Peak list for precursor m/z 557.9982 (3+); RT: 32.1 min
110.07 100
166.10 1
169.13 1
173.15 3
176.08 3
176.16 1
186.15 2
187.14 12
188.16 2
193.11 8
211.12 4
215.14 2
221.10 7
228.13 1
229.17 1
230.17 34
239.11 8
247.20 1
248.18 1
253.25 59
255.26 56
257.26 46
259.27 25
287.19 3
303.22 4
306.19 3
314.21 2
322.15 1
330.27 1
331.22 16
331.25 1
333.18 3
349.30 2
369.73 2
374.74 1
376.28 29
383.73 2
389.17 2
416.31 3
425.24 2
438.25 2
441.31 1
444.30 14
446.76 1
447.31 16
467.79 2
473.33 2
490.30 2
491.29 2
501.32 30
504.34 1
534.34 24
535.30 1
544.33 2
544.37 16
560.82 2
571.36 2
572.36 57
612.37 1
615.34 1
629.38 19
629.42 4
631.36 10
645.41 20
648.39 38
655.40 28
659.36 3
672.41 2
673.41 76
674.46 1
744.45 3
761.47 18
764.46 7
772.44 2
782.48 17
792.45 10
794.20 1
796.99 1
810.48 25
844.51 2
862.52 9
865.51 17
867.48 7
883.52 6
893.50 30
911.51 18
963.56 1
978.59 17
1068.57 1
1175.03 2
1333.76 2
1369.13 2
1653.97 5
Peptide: [TMT6plex]-TLGATHTINSAK[TMT6plex] 99%
Chemical formula: C67[13C]8H128N18[15N]2O22
Theoretical neutral mass: 1670.9721 Da
Mass error: +0.4 ppm
Matched intensity: 63%
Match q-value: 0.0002
Protein: Enoyl reductase (ER) domain-containing protein (KIW84_071086, A0A9D4ZVF1)
Organism: Pisum sativum
Order not shown by the fragments: none
Assigned peaks: 110.07 immonium H, 673.41 b5, 572.36 b4, 648.39 y4, 230.17 intact tag, 893.50 b7-H2O, 501.32 b3, 376.28 y1, 655.40 b5-H2O, 534.34 y3, 645.41 a5, 911.51 b7, 761.47 y5, 447.31 y2, 331.22 b1, 544.37 a4, 444.30 b2, 187.14 internal TI-CO, 792.45 b6-H2O, 631.36 y4-NH3, 862.52 y6, 239.11 internal TH, 221.10 internal TH-H2O, 883.52 a7, 211.12 internal TH-CO, 303.22 a1, 416.31 a2, 744.45 y5-NH3, 215.14 internal TI, 491.29 y7-H2O²⁺, 473.33 a3, 560.82 b9-H2O²⁺, 844.51 y6-H2O, 228.13 internal IN

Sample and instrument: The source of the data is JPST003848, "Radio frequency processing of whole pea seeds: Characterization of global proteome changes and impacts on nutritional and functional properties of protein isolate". The sample was prepared from Lathyrus oleraceus subsp. oleraceus. Conditions of this sample: material: seed protein isolate. The proteins underwent trypsin digestion. Spectra from Q Exactive.